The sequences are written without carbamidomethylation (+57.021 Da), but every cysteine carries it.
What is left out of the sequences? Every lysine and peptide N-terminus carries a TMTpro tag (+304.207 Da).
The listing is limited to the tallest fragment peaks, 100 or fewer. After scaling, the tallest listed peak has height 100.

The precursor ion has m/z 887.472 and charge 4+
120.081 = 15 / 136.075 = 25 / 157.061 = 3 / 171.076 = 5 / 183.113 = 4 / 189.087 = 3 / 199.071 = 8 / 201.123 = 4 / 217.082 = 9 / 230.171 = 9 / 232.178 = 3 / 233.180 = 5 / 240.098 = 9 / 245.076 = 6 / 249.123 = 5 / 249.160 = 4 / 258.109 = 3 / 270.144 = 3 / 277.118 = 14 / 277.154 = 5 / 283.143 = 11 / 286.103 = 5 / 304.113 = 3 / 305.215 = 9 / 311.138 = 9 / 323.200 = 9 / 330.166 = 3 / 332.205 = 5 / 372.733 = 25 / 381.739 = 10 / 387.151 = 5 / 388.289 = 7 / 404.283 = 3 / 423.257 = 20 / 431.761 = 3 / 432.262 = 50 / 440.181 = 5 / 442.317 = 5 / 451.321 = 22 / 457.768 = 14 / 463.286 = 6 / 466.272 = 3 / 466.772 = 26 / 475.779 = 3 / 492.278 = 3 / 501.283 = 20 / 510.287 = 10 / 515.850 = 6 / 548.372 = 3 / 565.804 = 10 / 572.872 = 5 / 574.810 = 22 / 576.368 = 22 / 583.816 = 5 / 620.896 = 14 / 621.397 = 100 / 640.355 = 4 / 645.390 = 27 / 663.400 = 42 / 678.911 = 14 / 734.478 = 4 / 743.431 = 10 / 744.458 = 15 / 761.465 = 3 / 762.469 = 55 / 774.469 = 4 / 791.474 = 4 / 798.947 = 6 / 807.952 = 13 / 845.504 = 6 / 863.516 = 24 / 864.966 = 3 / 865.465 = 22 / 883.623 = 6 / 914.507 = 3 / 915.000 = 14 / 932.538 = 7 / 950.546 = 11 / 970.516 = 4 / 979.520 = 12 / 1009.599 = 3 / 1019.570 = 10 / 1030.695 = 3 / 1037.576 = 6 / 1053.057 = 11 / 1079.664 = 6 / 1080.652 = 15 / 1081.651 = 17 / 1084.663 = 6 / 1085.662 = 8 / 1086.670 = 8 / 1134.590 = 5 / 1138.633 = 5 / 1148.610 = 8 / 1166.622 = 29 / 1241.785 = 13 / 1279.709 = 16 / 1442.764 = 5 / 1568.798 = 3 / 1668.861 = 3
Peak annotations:
y1 451.321
y2 883.623
y2^2 442.317
y3 1030.695
y3^2 515.850
y4^2 572.872
y5 1241.785
y5^2 621.397
y6^2 678.911
y7^2 743.431
y8^2 807.952
y9^2 865.465
y10^2 915.000
y11^2 979.520
y12^2 1053.057
y13^2 1134.590
b2 463.286
b3 576.368
b4 663.400
b5 762.469
b6 863.516
b7 950.546
b8 1037.576
b9 1166.622
b10 1279.709
b11 1442.764
y8-H2O^2 798.947
y11-H2O^2 970.516
b4-H2O 645.390
b5-H2O 744.458
b6-H2O 845.504
b7-H2O 932.538
b8-H2O 1019.570
b9-H2O 1148.610
a3 548.372
a5 734.478
a9 1138.633
internal TS-H2O 171.076
internal LS-H2O 183.113
internal TS 189.087
internal SE-H2O 199.071
internal LS 201.123
internal SE 217.082
internal DE 245.076
internal FE-CO 249.123
internal LY-CO 249.160
internal FE 277.118
internal LY 277.154
internal YF-CO 283.143
internal SSE-H2O 286.103
internal SSE 304.113
internal YF 311.138
internal SEL 330.166
internal YFE 440.181
internal PNFK 791.474
F immonium 120.081
Y immonium 136.075
whole tag 305.215
Candidate: GTLSVTSSELYFEVDEEDPNFKK, probability 0.99
Molecular formula: C141[13C]21H251N29[15N]6O52; Calculated mass: 3545.8599 Da; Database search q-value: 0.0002; From protein: Lipopolysaccharide-responsive and beige-like anchor protein (LRBA, P50851); Species: Homo sapiens; Observed mass: 3545.859 Da

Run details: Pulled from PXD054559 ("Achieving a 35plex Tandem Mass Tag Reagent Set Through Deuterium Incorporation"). Species of origin: Homo sapiens. Sample details: material: cells. For digestion, trypsin was used. These are HCD spectra.